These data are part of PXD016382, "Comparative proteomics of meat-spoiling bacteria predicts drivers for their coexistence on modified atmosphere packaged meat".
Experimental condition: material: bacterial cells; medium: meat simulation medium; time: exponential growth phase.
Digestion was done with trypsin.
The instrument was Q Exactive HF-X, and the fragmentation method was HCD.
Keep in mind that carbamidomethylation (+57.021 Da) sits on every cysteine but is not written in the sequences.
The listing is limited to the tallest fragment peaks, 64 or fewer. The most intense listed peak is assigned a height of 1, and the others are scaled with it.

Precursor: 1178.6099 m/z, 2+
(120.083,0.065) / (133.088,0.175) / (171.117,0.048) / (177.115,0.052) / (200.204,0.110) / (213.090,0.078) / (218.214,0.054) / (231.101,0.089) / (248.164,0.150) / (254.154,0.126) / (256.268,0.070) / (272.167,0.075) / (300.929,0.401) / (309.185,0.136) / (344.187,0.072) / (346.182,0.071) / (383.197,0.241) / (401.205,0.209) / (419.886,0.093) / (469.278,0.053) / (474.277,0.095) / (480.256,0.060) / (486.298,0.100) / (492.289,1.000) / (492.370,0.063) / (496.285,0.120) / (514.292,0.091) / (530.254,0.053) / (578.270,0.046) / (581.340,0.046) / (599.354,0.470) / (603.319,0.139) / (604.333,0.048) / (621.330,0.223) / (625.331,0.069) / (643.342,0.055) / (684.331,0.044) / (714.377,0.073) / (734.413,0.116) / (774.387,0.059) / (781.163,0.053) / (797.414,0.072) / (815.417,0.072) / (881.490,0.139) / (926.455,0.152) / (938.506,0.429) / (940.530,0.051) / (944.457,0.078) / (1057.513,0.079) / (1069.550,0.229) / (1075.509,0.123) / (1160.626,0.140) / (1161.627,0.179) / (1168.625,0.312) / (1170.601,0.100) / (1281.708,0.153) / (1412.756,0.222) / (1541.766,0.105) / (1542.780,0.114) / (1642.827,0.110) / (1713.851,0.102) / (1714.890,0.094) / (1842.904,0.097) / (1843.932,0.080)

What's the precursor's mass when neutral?
In daltons, 2355.205, from (m/z − 1.00728) × 2.

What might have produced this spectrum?
GLTEIEATEMIVMGFIEPFTK, very high, 99%

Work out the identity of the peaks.
248.164 → y2
492.289 → y4
621.330 → y5
734.413 → y6
881.490 → y7
938.506 → y8
1069.550 → y9
1168.625 → y10
1281.708 → y11
1412.756 → y12
1541.766 → y13
1642.827 → y14
1713.851 → y15
1842.904 → y16
171.117 → b2
272.167 → b3
401.205 → b4
514.292 → b5
643.342 → b6
714.377 → b7
815.417 → b8
944.457 → b9
1075.509 → b10
474.277 → y4-H2O
603.319 → y5-H2O
254.154 → b3-H2O
383.197 → b4-H2O
496.285 → b5-H2O
625.331 → b6-H2O
797.414 → b8-H2O
926.455 → b9-H2O
1057.513 → b10-H2O
1170.601 → b11-H2O
486.298 → a5
213.090 → internal TE-H2O
231.101 → internal TE
344.187 → internal LTE
346.182 → internal PFT
120.083 → immonium F
1542.780 → y13 isotope

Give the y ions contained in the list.
y2, y4, y5, y6, y7, y8, y9, y10, y11, y12, y13, y14, y15 and y16.

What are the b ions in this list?
b2, b3, b4, b5, b6, b7, b8, b9 and b10.

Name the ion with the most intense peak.
The peak at m/z 492.289 is the ion y4, which here means the last 4 residues (PFTK), charge 1+.

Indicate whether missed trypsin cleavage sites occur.
No, none.